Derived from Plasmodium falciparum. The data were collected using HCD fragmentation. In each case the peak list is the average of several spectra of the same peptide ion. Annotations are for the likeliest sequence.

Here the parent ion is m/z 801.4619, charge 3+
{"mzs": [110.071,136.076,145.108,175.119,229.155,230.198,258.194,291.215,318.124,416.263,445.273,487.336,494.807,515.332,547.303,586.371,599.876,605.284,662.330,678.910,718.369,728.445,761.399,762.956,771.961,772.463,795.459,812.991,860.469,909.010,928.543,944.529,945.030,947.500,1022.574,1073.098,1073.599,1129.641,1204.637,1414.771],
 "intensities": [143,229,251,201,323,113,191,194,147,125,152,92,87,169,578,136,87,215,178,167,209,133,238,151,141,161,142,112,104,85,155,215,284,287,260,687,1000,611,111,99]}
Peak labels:
175.119,y1 +R
547.303,y4 +LVC(+57.02)
662.330,y5 +D
761.399,y6 +V
860.469,y7 +V
947.500,y8 +S
1204.637,y11 +GTV
1414.771,y13 +PI
909.010,y16^2+ +FRV
944.529,y17^2+ +A
1022.574,y19^2+ +GV
1073.098,y20^2+ +T
258.194,b1 +(+144.10)-L
416.263,b3 +TG
515.332,b4 +V
586.371,b5 +A
445.273,b7^2+ +FR
494.807,b8^2+ +V
599.876,b10^2+ +PI
678.910,b12^2+ +GT
728.445,b13^2+ +V
771.961,b14^2+ +S
928.543,b17^2+ +VVD
318.124,y2-NH3
762.956,b14-H2O^2+
230.198,a1
487.336,a4
795.459,precursor-H2O^3+
145.108,whole tag
772.463,b14^2+ isotope
945.030,y17^2+ isotope
1073.599,y20^2+ isotope
Top hit: (+144.10)-LTGVAFRVPIGTVSVVDLVC(+57.02)R
Est. probability: 0.99
Alternatives: none
Modifications: an iTRAQ 4-plex tag on the N-terminus and carbamidomethylation on C20
Intensity explained: 77%